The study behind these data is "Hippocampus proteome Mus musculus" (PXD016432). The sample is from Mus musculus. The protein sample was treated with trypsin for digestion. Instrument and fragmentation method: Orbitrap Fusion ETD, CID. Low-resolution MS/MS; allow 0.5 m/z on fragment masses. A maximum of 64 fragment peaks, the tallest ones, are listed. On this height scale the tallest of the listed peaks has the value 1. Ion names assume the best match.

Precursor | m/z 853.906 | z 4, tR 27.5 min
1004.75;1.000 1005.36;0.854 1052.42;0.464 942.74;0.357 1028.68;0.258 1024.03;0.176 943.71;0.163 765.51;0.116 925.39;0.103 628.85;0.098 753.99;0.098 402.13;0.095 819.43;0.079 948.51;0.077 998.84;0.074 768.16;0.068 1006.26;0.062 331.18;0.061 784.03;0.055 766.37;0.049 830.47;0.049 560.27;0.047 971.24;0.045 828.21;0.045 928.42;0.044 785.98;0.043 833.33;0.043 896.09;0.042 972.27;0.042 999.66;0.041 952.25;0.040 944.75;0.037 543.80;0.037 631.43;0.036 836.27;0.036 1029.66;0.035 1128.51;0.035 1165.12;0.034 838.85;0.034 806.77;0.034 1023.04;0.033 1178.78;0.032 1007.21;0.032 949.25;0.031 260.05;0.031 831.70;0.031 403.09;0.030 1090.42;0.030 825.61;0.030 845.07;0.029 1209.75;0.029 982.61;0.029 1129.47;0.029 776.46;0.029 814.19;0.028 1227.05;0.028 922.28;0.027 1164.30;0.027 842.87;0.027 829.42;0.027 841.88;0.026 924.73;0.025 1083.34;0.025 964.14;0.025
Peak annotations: y6 (560.27); y7 +A (631.43); y20²⁺ (942.74); y20³⁺ (628.85); y32³⁺ (1004.75); b2 +(+57.02)-SD (260.05); b3 +A (331.18); b4 +A (402.13); b16²⁺ (765.51); b4+i (403.09)
Top candidate: (+57.02)-SDAAPAASDSKPSSAEPAPSSKETPAASEAPSSAAK (moderate, 80%) / SD(+57.02)AAPAASDSKPSSAEPAPSSKETPAASEAPSSAAK (very low, 5%)
The site of the modification is ambiguous.
Taxon: Mus musculus | Measured neutral mass: 3411.595 Da